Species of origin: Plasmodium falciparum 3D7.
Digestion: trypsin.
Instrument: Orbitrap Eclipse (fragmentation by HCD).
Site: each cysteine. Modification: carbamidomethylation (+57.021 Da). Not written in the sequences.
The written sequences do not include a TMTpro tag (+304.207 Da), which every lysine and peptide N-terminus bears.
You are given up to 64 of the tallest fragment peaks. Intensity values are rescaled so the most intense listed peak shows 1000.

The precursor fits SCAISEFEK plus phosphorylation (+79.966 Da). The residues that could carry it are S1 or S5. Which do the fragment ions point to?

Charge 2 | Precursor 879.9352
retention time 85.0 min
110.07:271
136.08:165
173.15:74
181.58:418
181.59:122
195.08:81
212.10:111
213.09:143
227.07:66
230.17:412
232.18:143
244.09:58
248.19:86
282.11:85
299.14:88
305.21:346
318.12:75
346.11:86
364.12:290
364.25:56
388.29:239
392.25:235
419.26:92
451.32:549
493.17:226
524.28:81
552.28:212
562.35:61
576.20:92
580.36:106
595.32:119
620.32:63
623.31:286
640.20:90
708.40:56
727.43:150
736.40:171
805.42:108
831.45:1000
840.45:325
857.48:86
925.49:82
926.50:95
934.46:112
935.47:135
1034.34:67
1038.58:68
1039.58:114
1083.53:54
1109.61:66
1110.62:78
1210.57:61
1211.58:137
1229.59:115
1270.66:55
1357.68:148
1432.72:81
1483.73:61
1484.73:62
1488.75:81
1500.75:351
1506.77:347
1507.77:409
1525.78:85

The modification resides on S5; written in full, SCAIS[Phospho]EFEK. Ion evidence (b1 at 392.25, b2 at 552.28 and b3 at 623.31) fits S5, not S1.

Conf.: 99%
Fragment assignments:
451.32	y1
580.36	y2
727.43	y3
392.25	b1
552.28	b2
623.31	b3
736.40	b4
562.35	y2-H2O
925.49	y5-H3PO4
1038.58	y6-H3PO4
1109.61	y7-H3PO4
805.42	b5-H3PO4
934.46	b6-H3PO4
1210.57	b8-H3PO4
364.25	a1
524.28	a2
595.32	a3
708.40	a4
305.21	intact tag
926.50	y5-H3PO4 13C
1110.62	y7-H3PO4 13C